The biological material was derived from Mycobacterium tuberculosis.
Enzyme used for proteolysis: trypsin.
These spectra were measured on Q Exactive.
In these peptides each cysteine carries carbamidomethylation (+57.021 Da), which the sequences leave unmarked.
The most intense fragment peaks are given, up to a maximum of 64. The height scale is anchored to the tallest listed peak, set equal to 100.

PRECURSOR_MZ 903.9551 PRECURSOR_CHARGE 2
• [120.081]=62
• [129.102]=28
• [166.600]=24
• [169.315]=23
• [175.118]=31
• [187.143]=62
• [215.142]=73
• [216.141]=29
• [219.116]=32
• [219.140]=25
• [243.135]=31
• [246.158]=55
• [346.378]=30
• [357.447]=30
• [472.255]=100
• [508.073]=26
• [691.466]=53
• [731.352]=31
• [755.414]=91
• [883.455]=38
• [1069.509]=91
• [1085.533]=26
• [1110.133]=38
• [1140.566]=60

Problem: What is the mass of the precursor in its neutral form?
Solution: Result 1805.896 Da; calc: (m/z − 1.00728) × 2.

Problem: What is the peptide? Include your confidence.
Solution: TLFASFAGEQPSVPEAR
Conf.: 0.99

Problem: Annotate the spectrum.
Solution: 120.081 [F immonium] | 175.118 [y1] | 187.143 [a2] | 215.142 [b2] | 219.116 [internal-FA] | 246.158 [y2] | 472.255 [y4] | 755.414 [y7] | 883.455 [y8] | 1069.509 [y10] | 1140.566 [y11]

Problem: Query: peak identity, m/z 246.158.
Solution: m/z 246.158 corresponds to y2, i.e. the last 2 residues (AR), charge 1+.